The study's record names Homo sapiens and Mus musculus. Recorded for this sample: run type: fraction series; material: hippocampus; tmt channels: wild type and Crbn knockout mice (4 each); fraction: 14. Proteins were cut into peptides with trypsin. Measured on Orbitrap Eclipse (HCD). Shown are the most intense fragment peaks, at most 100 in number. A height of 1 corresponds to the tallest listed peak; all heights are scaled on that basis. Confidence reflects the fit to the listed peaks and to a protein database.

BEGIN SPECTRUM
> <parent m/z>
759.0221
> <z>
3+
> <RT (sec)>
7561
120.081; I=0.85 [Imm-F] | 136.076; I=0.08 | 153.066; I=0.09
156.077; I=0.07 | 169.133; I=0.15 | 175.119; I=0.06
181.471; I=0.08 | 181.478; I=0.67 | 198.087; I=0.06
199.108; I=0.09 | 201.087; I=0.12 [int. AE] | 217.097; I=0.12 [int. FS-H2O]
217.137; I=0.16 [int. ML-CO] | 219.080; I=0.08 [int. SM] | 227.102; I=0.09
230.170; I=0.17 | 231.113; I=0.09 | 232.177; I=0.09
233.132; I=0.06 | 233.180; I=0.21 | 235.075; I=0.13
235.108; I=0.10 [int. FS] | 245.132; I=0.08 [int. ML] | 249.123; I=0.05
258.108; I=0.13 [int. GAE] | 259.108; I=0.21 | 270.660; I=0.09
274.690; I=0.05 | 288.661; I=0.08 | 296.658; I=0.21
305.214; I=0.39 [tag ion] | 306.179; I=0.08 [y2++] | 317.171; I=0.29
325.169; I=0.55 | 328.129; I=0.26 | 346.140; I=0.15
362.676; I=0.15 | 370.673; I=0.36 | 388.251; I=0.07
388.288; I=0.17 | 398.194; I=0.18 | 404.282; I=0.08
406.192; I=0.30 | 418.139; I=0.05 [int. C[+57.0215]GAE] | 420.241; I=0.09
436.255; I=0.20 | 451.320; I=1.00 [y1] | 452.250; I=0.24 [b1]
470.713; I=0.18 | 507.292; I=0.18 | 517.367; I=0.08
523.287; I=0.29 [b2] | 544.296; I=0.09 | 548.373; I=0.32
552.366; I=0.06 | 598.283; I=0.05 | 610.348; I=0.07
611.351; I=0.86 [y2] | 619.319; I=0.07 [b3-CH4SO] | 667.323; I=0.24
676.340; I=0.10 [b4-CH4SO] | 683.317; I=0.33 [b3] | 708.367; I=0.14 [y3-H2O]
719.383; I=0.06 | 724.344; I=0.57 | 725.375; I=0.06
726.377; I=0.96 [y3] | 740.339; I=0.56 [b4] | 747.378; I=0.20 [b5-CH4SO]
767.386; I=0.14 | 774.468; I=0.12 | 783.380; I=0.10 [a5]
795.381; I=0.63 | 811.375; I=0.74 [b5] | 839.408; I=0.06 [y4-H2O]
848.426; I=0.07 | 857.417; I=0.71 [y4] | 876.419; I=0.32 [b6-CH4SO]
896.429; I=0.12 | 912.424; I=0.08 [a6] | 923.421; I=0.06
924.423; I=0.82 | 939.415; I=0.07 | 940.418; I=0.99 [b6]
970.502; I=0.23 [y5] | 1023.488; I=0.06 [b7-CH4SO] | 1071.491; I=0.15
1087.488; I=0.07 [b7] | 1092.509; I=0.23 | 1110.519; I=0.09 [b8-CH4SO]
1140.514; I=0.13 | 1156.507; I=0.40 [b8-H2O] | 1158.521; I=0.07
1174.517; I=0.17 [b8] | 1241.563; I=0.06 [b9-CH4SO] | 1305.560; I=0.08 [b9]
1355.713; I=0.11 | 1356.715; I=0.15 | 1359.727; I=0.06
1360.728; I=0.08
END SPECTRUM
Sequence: [+304.2071]-M[+15.9949]AC[+57.0215]GAEFSMLMDC[+57.0215]K[+304.2071], possible, 60%; or [+304.2071]-M[+15.9949]AC[+57.0215]GAEFSMIMDC[+57.0215]K[+304.2071], unlikely, 35%
Neutral mass: 2274.044 Da